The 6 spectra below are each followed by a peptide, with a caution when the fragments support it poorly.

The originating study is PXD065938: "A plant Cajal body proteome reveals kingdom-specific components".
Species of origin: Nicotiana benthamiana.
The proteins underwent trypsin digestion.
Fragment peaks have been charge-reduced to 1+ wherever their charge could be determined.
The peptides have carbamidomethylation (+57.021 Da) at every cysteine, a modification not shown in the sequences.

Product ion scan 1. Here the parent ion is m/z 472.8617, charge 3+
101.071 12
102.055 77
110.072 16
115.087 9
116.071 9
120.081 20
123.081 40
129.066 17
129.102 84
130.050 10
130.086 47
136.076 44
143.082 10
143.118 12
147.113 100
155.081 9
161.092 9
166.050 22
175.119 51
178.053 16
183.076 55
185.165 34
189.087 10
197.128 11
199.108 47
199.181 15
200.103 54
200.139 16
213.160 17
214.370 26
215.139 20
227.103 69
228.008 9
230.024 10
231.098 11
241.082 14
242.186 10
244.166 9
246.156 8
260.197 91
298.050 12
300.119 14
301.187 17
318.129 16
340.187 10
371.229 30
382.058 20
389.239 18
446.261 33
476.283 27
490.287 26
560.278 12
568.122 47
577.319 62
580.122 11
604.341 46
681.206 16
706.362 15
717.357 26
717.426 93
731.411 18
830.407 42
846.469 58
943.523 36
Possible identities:
1) AQEESLESTEIK with an iron(III) ion in place of three protons (+52.911 Da) (unlocalised) | highly likely, 90%
Fragment assignments: 147.11 y1, 260.20 y2, 389.24 y3, 490.29 y4, 577.32 y5, 706.36 y6, 200.10 b2, 382.06 b3, 129.10 y1-H2O, 130.09 y1-NH3, 242.19 y2-H2O, 371.23 y3-H2O, 183.08 b2-NH3, 580.12 b5-H2O, 300.12 internal-EST-H2O, 318.13 internal-EST, 101.07 imm(Q), 102.06 imm(E)

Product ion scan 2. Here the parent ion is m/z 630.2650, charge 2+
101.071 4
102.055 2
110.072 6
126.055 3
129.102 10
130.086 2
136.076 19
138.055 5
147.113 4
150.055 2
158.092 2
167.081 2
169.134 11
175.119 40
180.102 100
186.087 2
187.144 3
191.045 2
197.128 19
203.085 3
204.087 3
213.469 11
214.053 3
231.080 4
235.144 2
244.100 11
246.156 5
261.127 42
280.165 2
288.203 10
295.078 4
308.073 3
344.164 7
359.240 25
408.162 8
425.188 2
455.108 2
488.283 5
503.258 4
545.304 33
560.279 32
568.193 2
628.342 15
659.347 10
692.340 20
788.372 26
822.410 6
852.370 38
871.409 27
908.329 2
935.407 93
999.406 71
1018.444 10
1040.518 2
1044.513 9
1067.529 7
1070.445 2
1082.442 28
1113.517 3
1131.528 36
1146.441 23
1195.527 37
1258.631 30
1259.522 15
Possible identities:
1) LMM(diox)CM(ox)GEAIR | about even, 60%
2) LM(diox)MCM(ox)GEAIR | less likely, 25%
The doubt is over which residue is modified.
Fragment assignments (best match): 175.12 y1, 288.20 y2, 359.24 y3, 488.28 y4, 545.30 y5, 692.34 y6, 852.37 y7, 1146.44 y9, 408.16 b3, 568.19 b4, 158.09 y1-NH3, 628.34 y6-CH4SO, 788.37 y7-CH4SO, 1082.44 y9-CH4SO, 908.33 b8-CH4SO, 1259.52 parent, 455.11 internal-MM(diox)C, 102.06 imm(E)

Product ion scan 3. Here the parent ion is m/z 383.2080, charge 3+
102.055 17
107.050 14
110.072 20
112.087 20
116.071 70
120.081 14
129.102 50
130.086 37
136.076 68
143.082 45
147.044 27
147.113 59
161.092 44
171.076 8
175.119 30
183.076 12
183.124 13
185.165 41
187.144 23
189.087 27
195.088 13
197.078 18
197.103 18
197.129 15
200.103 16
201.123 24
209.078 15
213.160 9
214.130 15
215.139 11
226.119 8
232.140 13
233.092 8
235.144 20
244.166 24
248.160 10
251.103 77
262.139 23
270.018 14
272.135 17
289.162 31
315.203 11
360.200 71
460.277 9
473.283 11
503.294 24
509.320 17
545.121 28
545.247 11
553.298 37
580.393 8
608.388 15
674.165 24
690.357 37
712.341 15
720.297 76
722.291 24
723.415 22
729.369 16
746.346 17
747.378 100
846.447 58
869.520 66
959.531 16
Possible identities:
1) STLVGHGTFTK | more likely than not, 75%
Fragment assignments: 147.11 y1, 248.16 y2, 553.30 y5, 690.36 y6, 747.38 y7, 846.45 y8, 959.53 y9, 189.09 b2, 129.10 y1-H2O, 130.09 y1-NH3, 116.07 y2-NH3^2, 729.37 y7-H2O, 171.08 b2-H2O, 289.16 b6-H2O^2, 161.09 a2, 110.07 imm(H), 120.08 imm(F)

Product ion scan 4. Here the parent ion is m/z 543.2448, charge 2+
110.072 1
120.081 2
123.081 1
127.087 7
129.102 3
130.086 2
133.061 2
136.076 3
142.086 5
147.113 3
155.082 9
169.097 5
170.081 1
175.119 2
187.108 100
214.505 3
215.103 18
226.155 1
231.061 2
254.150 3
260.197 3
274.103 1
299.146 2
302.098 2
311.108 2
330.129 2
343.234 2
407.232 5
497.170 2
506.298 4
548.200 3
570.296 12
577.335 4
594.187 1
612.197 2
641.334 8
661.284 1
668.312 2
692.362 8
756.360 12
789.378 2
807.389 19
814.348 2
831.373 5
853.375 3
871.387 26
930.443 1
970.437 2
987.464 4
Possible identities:
1) DVDN(deam)AYM(ox)IK | almost certain, 99%
Fragment assignments: 147.11 y1, 260.20 y2, 407.23 y3, 570.30 y4, 641.33 y5, 756.36 y6, 871.39 y7, 215.10 b2, 330.13 b3, 129.10 y1-H2O, 130.09 y1-NH3, 343.23 y3-CH4SO, 506.30 y4-CH4SO, 577.34 y5-CH4SO, 692.36 y6-CH4SO, 807.39 y7-CH4SO, 853.38 y7-H2O, 187.11 a2, 231.06 internal-DN(deam), 302.10 internal-DN(deam)A, 311.11 internal-YM(ox), 497.17 internal-N(deam)AYM(ox), 136.08 imm(Y)

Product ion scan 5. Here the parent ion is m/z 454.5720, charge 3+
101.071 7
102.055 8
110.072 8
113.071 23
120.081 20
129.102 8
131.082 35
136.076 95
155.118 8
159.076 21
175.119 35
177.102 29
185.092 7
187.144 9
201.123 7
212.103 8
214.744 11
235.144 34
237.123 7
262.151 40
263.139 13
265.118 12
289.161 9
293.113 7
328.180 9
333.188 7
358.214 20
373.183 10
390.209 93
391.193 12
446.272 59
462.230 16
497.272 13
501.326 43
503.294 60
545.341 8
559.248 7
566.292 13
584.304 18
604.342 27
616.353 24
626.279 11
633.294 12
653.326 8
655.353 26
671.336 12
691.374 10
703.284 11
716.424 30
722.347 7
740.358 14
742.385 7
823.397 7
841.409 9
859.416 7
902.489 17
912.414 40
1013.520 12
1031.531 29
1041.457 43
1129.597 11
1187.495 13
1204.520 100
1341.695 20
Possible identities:
1) (+26)-KLDGGSSSTLTNR | about even, 60%
Fragment assignments: 175.12 y1, 289.16 y2, 390.21 y3, 503.29 y4, 604.34 y5, 691.37 y6, 155.12 b1, 497.27 b5, 584.30 b6, 671.34 b7, 859.42 b9, 373.18 y3-NH3, 566.29 b6-H2O, 653.33 b7-H2O, 740.36 b8-H2O, 841.41 b9-H2O

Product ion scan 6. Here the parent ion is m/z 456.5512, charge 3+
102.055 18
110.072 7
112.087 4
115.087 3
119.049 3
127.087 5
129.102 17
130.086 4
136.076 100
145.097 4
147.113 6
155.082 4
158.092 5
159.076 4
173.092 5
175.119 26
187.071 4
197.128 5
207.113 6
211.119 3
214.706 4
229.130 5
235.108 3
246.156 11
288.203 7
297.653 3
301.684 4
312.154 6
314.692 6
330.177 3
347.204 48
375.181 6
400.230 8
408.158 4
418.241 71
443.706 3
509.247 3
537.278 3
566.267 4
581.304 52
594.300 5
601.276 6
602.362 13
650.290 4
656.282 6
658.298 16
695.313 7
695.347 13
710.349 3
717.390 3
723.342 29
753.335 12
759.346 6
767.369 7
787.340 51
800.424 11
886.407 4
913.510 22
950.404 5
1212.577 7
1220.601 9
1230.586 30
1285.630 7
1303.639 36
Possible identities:
1) M(ox)ARPEGEYATAR | more likely than not, 75%
Fragment assignments: 175.12 y1, 246.16 y2, 347.20 y3, 418.24 y4, 581.30 y5, 710.35 y6, 767.37 y7, 1220.60 y11, 375.18 b3, 601.28 b5, 658.30 b6, 787.34 b7, 950.40 b8, 158.09 y1-NH3, 229.13 y2-NH3, 330.18 y3-NH3, 400.23 y4-H2O, 155.08 b2-CH4SO, 537.28 b5-CH4SO, 594.30 b6-CH4SO, 723.34 b7-CH4SO, 886.41 b8-CH4SO, 759.35 a7, 145.10 internal-AT-CO, 159.08 internal-EG-CO, 173.09 internal-AT, 187.07 internal-EG, 207.11 internal-YA-CO, 235.11 internal-YA, 102.06 imm(E), 112.09 imm(R-NH3), 136.08 imm(Y)